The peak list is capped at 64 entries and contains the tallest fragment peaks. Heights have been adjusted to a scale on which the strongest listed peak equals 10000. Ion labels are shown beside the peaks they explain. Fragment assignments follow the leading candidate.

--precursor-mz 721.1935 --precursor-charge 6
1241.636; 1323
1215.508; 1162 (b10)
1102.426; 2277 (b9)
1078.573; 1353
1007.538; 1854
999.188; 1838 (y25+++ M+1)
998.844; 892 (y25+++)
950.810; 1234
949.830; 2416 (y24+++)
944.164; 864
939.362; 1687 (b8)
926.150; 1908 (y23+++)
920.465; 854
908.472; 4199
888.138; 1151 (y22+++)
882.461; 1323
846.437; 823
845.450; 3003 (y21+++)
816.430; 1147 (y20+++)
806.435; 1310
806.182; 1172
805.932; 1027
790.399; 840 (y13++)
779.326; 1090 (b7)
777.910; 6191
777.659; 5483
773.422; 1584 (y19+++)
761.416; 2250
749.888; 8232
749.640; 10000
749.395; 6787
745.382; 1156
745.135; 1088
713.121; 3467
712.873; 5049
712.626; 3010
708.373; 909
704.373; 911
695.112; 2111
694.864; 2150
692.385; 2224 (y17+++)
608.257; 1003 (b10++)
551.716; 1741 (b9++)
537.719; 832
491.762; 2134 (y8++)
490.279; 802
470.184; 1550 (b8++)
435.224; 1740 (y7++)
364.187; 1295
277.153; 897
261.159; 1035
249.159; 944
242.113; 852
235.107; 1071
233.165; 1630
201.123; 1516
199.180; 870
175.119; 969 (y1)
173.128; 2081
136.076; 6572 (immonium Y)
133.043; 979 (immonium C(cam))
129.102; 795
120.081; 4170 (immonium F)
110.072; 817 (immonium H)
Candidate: DPNDHTVC[+57.0215]YLLFANQSEKDILLRPELEELRNEHSAR 0.90
Cleavages seen: 16 of 35
Protein: NADH-cytochrome b5 reductase 3 (Cyb5r3, Q9DCN2)
Taxon: Mus musculus
Looks chimeric with: SIYAVFGSEIDLK/2 at m/z 721.38, with b2 201.12, b3 364.19, y8 908.47, y9 1007.54, y10 1078.57, y11 1241.64

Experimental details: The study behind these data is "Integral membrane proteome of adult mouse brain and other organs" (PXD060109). Sampled organism(s): Mus musculus. Sample conditions: genotype: wild type; material: spleen; extract: integral membrane fraction (carbonate-extracted); time: adult. Digested with trypsin.